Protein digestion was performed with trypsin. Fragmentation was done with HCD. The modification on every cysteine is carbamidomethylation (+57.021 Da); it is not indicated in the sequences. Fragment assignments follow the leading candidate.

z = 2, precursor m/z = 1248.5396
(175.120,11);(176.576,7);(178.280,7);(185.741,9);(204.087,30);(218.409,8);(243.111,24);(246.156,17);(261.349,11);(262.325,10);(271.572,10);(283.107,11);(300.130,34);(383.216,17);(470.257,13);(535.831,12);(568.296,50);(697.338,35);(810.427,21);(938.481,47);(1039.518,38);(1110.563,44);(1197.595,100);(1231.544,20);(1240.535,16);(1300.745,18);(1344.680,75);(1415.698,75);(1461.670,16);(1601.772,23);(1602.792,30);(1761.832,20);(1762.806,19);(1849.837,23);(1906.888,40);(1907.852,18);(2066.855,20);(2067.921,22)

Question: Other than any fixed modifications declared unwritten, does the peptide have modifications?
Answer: Nope.

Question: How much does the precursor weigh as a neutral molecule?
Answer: With 1.00728 as the proton mass, (m/z − 1.00728) × 2 = 2495.065 Da.

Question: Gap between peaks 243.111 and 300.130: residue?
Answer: The distance between the peaks is 57.019, which fits the residue mass of glycine (G), 57.021.

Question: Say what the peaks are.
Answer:
175.120  y1 +R
246.156  y2 +A
383.216  y3 +H
568.296  y5 +GQ
697.338  y6 +E
810.427  y7 +L
938.481  y9 +GA
1039.518  y10 +T
1110.563  y11 +A
1197.595  y12 +S
1344.680  y13 +F
1415.698  y14 +A
1601.772  y15 +W
1761.832  y16 +C
243.111  b2 +NQ
300.130  b3 +G
283.107  b3-17

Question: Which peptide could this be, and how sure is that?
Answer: NQGMCGSCWAFSATGALEGQHAR (99%)

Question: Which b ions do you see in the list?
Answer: b2 and b3.